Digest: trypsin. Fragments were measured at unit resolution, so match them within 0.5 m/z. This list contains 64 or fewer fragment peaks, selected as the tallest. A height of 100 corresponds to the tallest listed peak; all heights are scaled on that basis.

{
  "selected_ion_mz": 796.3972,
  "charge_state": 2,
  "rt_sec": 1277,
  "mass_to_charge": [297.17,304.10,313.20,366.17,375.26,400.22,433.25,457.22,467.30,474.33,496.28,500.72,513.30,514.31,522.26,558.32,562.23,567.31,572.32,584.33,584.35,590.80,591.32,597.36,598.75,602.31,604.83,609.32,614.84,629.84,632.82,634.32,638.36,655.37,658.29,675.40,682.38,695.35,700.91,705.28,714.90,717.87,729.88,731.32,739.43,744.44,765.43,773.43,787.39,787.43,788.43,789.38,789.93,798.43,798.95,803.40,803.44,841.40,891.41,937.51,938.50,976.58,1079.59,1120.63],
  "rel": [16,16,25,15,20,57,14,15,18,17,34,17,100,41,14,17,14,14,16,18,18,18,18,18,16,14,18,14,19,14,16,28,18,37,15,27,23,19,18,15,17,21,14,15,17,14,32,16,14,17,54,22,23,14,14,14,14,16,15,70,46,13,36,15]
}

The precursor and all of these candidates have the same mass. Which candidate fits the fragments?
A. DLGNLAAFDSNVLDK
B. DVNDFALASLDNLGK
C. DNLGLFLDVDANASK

Chosen: A (DLGNLAAFDSNVLDK). Looking at matched b and y ions, we get 11 for A, 2 for B and 5 for C.

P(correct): 99%
Annotation: 375.26 is y3 | 474.33 is y4 | 675.40 is y6 | 937.51 is y8 | 1079.59 is y10 | 682.38 is y13^2 | 400.22 is b4 | 513.30 is b5 | 584.35 is b6 | 655.37 is b7 | 773.43 is y7-17 | 496.28 is b5-17 | 567.31 is b6-17 | 638.36 is b7-17 | 787.43 is precursor-18^2 | 514.31 is b5 isotope | 938.50 is y8 isotope